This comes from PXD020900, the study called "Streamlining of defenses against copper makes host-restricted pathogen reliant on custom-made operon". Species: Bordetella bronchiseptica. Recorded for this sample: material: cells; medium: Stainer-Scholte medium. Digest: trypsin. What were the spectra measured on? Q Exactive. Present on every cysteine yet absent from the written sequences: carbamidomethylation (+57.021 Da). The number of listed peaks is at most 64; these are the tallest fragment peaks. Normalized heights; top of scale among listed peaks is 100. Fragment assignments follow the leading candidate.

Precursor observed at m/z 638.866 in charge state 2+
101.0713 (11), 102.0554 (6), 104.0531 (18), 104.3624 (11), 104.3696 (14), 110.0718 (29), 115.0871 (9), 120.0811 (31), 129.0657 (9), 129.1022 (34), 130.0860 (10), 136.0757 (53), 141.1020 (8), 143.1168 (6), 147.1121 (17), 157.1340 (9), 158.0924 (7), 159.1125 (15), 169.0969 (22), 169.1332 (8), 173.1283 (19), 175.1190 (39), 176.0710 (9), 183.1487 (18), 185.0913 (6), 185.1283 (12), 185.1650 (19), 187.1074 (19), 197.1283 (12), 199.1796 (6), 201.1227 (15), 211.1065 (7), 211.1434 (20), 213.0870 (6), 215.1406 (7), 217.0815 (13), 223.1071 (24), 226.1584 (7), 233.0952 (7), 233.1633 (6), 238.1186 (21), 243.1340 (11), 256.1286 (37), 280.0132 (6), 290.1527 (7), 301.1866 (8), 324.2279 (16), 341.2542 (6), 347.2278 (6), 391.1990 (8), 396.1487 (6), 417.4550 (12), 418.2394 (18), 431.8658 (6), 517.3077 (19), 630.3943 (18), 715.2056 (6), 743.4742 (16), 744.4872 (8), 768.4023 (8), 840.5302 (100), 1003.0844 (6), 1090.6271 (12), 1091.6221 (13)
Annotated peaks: 175.1190: y1 +R; 418.2394: y4 +GVS; 517.3077: y5 +V; 630.3943: y6 +L; 743.4742: y7 +L; 840.5302: y8 +P; 1090.6271: y10 +SY; 187.1074: b2 +VS; 158.0924: y1-NH3; 169.0969: b2-H2O; 256.1286: b3-H2O; 159.1125: a2; 324.2279: int(PLL); 136.0757: immonium Y; 1091.6221: y10 isotope
Best candidate: VSSYPLLVGVSR (confidence 99%)
Mods: none
Molecular formula: C58H97N15O17
Calculated monoisotopic mass: 1275.7187 Da
Intensity explained: 42%
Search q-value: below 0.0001
Observed mass: 1275.717 Da
Stretches of unproven order: V1-S2, S3-Y4, G9-S11